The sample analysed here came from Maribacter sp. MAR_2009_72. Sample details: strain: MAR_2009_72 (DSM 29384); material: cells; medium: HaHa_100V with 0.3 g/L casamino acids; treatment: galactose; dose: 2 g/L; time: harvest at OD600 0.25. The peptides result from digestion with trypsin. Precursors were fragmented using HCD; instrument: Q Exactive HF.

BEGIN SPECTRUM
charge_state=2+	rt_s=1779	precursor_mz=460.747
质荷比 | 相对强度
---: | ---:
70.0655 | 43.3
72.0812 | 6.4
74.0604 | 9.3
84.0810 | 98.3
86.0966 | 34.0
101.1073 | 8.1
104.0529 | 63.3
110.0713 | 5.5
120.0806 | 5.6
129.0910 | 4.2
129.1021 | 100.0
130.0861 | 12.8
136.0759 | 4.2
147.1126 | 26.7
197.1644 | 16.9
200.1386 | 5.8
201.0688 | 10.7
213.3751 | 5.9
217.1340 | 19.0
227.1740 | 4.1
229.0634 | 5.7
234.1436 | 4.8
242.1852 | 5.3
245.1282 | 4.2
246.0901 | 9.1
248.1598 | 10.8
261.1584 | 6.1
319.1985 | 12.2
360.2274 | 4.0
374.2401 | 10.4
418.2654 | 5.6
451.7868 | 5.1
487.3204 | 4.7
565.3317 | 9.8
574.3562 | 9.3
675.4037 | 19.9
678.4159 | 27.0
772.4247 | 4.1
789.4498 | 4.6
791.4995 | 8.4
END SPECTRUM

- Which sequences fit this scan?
  MNTSINLK
Conf.: 0.99

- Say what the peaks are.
  74.06 imm(T), 84.08 imm(K-NH3), 86.10 imm(L/I), 101.11 imm(K), 104.05 imm(M), 129.10 y(1)-H2O, 130.09 y(1)-NH3, 147.11 y(1), 229.06 b(2)-NH3, 246.09 b(2), 374.24 y(3), 487.32 y(4), 574.36 y(5), 675.40 y(6), 772.42 y(7)-NH3, 789.45 y(7)
Probably co-isolated: KILFVATK, charge 2, m/z 460.30; its peaks: 242.19 b(2), 248.16 y(2), 319.20 y(3), 418.27 y(4), 565.33 y(5), 678.42 y(6), 791.50 y(7)